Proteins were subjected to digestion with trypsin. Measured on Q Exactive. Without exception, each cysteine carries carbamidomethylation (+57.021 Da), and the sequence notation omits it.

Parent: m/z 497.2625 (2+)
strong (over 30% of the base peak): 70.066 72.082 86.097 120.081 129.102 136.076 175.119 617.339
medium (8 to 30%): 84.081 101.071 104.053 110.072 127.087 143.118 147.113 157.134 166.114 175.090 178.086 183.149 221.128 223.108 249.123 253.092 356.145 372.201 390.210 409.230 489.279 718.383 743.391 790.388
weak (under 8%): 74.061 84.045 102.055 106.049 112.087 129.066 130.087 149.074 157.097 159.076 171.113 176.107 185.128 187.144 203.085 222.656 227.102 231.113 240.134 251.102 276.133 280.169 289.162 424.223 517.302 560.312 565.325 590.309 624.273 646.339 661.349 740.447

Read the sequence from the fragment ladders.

At charge 2+, a precursor m/z of 497.2625 gives a neutral mass of 992.510 Da.

Beginning at water plus a proton (19.018), read the y ions from the C-terminus:
y1 175.119: +156.101 = R
y3 390.210: +215.091 = a gap that may be N + T, or Q + S (this step gives no order)
y4 489.279: +99.069 = V
y5 560.312: +71.033 = A
y6 617.339: +57.027 = G
y7 718.383: +101.044 = T
Step from the last y ion to MH+: 275.13 = a gap that may be F + Q, or K + M(+15.99) (this step gives no order)

Start at 1.007 (a proton) and follow the b series from the N-terminus:
b? 129.066: +128.059 = a gap that may be Q, or A + G (this step gives no order)
b? 276.133: +147.067 = F

Putting the steps together: <gap 128.059>FTGAV<gap 215.091>R. This is not a full sequence.

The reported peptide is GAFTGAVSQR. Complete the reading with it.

Gap 128.059 -> GA (128.059)
Gap 215.091 -> SQ (215.091)
The peptide's calculated mass is 992.504 Da.

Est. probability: 90%
Peak annotations: y1 at 175.119; y3 at 390.210; y4 at 489.279; y5 at 560.312; y6 at 617.339; y7 at 718.383; b2 at 129.066; b3 at 276.133; y3-H2O at 372.201; y8-H2O²⁺ at 424.223; a2 at 101.071; immonium V at 72.082; immonium T at 74.061; immonium Q-NH3 at 84.045; immonium R-NH3 at 112.087; immonium F at 120.081